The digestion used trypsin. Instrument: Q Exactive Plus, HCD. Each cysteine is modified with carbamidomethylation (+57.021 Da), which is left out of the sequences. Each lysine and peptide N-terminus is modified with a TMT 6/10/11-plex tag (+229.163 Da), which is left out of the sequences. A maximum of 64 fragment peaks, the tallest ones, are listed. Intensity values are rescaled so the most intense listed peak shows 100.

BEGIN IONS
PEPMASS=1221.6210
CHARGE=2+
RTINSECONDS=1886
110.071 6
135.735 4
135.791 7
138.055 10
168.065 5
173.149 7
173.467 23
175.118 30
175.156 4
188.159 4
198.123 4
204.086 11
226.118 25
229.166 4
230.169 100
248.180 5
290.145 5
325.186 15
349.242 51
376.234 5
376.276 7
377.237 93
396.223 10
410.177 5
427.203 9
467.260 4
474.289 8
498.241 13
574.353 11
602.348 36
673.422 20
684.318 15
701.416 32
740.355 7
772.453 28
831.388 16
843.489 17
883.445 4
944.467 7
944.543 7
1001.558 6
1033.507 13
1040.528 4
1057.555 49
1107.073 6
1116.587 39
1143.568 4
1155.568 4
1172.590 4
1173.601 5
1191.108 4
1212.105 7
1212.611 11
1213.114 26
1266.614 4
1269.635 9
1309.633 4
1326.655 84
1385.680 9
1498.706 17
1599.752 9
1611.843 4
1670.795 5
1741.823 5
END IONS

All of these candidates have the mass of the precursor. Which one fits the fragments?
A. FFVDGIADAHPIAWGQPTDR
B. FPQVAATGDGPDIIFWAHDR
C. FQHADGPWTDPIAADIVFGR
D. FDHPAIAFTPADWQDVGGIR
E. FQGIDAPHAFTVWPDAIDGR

Final answer: B, FPQVAATGDGPDIIFWAHDR. How many b and y ions match? 4 for A, 28 for B, 4 for C, 3 for D and 3 for E.

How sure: confident, 99%
Peak identities: 230.169 intact tag; 377.237 b(1); 1326.655 y(11); 349.242 a(1); 1057.555 y(8); 1116.587 b(9); 602.348 b(3); 701.416 b(4); 175.118 y(1); 772.453 b(5); 1213.114 parent-17^2; 226.118 internal-PQ; 673.422 a(4); 843.489 b(6); 1498.706 y(13); 831.388 y(6); 684.318 y(5); 325.186 internal-PQV; 1033.507 y(19)^2; 498.241 y(4); 1212.611 parent-18^2; 574.353 a(3); 396.223 internal-PQVA; 1599.752 y(14); 1385.680 b(12); 427.203 y(3); 1269.635 y(10); 474.289 b(2); 944.543 b(7); 944.467 y(7); 1001.558 b(8); 110.071 imm(H); 1741.823 y(16); 410.177 y(3)-17; 1173.601 b(10); 1670.795 y(15); 290.145 y(2); 198.123 internal-PQ-28; 1309.633 y(11)-17; 467.260 internal-PQVAA; 1040.528 y(8)-17; 1172.590 y(9); 1611.843 b(14)